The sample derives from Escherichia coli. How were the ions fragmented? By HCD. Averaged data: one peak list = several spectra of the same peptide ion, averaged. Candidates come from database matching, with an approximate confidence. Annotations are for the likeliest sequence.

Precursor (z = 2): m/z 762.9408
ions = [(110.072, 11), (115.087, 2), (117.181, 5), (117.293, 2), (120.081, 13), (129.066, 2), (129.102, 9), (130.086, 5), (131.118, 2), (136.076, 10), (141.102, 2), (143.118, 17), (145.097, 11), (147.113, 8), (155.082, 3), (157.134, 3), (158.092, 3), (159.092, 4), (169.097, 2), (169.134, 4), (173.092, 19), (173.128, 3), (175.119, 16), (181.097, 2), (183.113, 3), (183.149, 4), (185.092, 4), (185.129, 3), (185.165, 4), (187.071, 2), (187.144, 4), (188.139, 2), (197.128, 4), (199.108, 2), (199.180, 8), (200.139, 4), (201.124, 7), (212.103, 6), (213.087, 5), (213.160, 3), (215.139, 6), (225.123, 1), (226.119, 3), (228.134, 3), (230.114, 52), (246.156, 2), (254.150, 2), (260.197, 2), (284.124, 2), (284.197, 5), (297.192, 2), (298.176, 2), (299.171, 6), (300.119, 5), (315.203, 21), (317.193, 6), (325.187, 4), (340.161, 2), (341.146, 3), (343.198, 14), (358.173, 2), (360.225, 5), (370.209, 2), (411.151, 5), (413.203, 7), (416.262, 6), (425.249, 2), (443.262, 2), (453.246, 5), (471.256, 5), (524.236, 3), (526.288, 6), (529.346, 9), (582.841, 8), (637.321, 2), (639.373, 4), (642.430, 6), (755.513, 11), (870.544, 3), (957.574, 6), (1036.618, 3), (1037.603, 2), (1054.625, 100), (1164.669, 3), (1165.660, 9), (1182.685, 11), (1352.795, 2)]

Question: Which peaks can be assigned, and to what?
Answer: 175.119: y1 | 246.156: y2 | 317.193: y3 | 416.262: y4 | 529.346: y5 | 642.430: y6 | 755.513: y7 | 870.544: y8 | 957.574: y9 | 1054.625: y10 | 1182.685: y11 | 1352.795: y13 | 173.092: b2 | 230.114: b3 | 343.198: b4 | 471.256: b5 | 158.092: y1-NH3 | 1036.618: y10-H2O | 1037.603: y10-NH3 | 1164.669: y11-H2O | 1165.660: y11-NH3 | 582.841: y11-H2O++ | 155.082: b2-H2O | 212.103: b3-H2O | 325.187: b4-H2O | 453.246: b5-H2O | 145.097: a2 | 315.203: a4 | 443.262: a5 | 129.066: int AG | 185.092: int PS | 185.165: int IV-CO | 213.160: int IV | 226.119: int QP | 284.197: int IVA | 299.171: int GLQ | 300.119: int PSD | 370.209: int AGLQ | 413.203: int PSDL | 526.288: int PSDLI | 639.373: int PSDLII

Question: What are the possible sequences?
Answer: TAGLQPSDLIIVAAR
ID confidence: 99%

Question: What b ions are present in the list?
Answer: b2, b3, b4 and b5.

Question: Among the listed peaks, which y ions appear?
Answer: y1, y2, y3, y4, y5, y6, y7, y8, y9, y10, y11 and y13.

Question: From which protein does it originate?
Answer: Replicative DNA helicase DnaB (dnaB, P0ACB0), residues 218 to 232.